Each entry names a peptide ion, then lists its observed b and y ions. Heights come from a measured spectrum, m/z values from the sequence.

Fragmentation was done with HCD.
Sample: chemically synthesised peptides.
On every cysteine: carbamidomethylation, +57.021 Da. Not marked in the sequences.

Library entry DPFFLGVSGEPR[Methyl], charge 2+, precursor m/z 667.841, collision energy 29
1. 189.1346 2.0 <y1>
2. 213.0870 15.0 <b2>
3. 286.1874 23.0 <y2>
4. 360.1554 54.0 <b3>
5. 414.7323 1.0 <y8++>
6. 415.2299 1.0 <y3>
7. 472.2514 12.0 <y4>
8. 488.2665 1.0 <y9++>
9. 507.2238 32.0 <b4>
10. 559.2834 34.0 <y5>
11. 610.3271 3.0 <y11++>
12. 620.3079 19.0 <b5>
13. 658.3519 15.0 <y6>
14. 677.3293 10.0 <b6>
15. 715.3734 100.0 <y7>
16. 776.3978 6.0 <b7>
17. 828.4574 70.0 <y8>
18. 863.4298 2.0 <b8>
19. 975.5258 35.0 <y9>
20. 1049.4939 1.0 <b10>
21. 1122.5942 10.0 <y10>

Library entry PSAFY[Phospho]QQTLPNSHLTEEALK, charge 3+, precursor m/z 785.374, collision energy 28
1. 147.1128 19.0 <y1>
2. 185.0921 18.0 <b2>
3. 256.1292 13.0 <b3>
4. 260.1969 4.0 <y2>
5. 331.2340 10.0 <y3>
6. 403.1976 9.0 <b4>
7. 460.2766 4.0 <y4>
8. 470.7585 4.0 <y8++>
9. 514.2745 5.0 <y9++>
10. 619.8224 100.0 <y11++>
11. 646.2272 14.0 <b5>
12. 676.3644 14.0 <y12++>
13. 690.3668 11.0 <y6>
14. 726.8883 9.0 <y13++>
15. 774.2858 9.0 <b6>
16. 776.3350 5.0 <b13++>
17. 790.9175 5.0 <y14++>
18. 803.4509 14.0 <y7>
19. 854.9468 5.0 <y15++>
20. 902.3444 12.0 <b7>
21. 940.5098 9.0 <y8>
22. 976.4617 16.0 <y16++>
23. 1003.3921 13.0 <b8>
24. 1012.4435 4.0 <b17++>
25. 1027.5419 8.0 <y9>
26. 1047.9620 8.0 <b18++>
27. 1049.9958 22.0 <y17++>
28. 1085.5144 25.0 <y18++>
29. 1116.4762 15.0 <b9>
30. 1129.0305 25.0 <y19++>
31. 1141.5848 5.0 <y10>
32. 1238.6376 78.0 <y11>
33. 1351.7216 4.0 <y12>

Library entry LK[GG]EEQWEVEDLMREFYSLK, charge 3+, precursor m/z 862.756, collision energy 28
1. 147.1128 5.0 <y1>
2. 243.1396 6.0 <b3++>
3. 260.1969 4.0 <y2>
4. 347.2289 3.0 <y3>
5. 356.2292 14.0 <b2>
6. 485.2718 12.0 <b3>
7. 593.8181 5.0 <y9++>
8. 614.3144 2.0 <b4>
9. 651.3315 2.0 <y10++>
10. 657.3607 2.0 <y5>
11. 715.8528 5.0 <y11++>
12. 742.3730 6.0 <b5>
13. 765.3871 4.0 <y12++>
14. 786.4033 3.0 <y6>
15. 829.9084 9.0 <y13++>
16. 922.9480 17.0 <y14++>
17. 965.4542 3.0 <b14++>
18. 986.9773 12.0 <y15++>
19. 1051.4987 28.0 <y16++>
20. 1057.4949 2.0 <b7>
21. 1116.0199 100.0 <y17++>
22. 1164.0361 4.0 <b17++>
23. 1220.5781 4.0 <b18++>
24. 1237.0889 6.0 <y18++>
25. 1529.7668 3.0 <y12>

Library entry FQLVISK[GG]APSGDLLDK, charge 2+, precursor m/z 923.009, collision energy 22
1. 147.1128 4.0 <y1>
2. 262.1397 11.0 <y2>
3. 276.1343 30.0 <b2>
4. 375.2238 6.0 <y3>
5. 389.2183 45.0 <b3>
6. 488.2867 56.0 <b4>
7. 601.3708 39.0 <b5>
8. 603.3348 2.0 <y5>
9. 622.8277 2.0 <y11++>
10. 660.3563 3.0 <y6>
11. 679.3698 7.0 <y12++>
12. 688.4028 10.0 <b6>
13. 728.9039 12.0 <y13++>
14. 735.9012 3.0 <b13++>
15. 747.3883 3.0 <y7>
16. 785.4460 41.0 <y14++>
17. 844.4411 100.0 <y8>
18. 849.4753 5.0 <y15++>
19. 849.9567 9.0 <b15++>
20. 915.4782 78.0 <y9>
21. 930.5407 36.0 <b7>
22. 1001.5778 56.0 <b8>
23. 1157.6161 27.0 <y10>
24. 1185.6626 3.0 <b10>
25. 1244.6481 85.0 <y11>
26. 1357.7111 75.0 <b12>
27. 1456.8005 19.0 <y13>
28. 1470.7950 3.0 <b13>
29. 1569.8846 9.0 <y14>
30. 1583.8792 5.0 <b14>
31. 1698.9061 3.0 <b15>